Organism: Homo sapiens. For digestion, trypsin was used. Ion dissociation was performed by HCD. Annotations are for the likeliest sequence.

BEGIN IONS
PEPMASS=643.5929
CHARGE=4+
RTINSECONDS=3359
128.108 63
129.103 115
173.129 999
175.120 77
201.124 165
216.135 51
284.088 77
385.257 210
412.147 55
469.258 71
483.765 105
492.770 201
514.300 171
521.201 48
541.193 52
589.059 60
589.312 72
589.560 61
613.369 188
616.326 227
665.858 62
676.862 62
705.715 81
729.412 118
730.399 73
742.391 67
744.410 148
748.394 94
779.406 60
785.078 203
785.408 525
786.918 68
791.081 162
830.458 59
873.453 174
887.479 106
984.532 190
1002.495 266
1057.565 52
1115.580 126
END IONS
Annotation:
175.12  y1 +R
385.26  y3 +PL
514.30  y4 +E
613.37  y5 +V
744.41  y6 +M
873.45  y7 +E
1002.50  y8 +E
1115.58  y9 +I
665.86  y11(2+) +SK
786.92  y13(2+) +IE
1057.57  y18(2+)
748.39  y19(3+) +E
791.08  y20(3+) +Q
201.12  b2 +SI
173.13  a2
216.14  internal-SK
Proposed sequence: SIQENGELKIESKIEEMVEPLR (secure, 99%)
PTMs: none
Molecular formula: C110H187N29O39S
Bond coverage: 13 of 21
Species: Homo sapiens
Neutral mass: 2570.342 Da
Looks chimeric with: EGDPGTIFFFR, 2+, precursor 643.32. Ions: y3 469.26, y4 616.33, y5 729.41, y6 830.46, y7 887.48, y8 984.53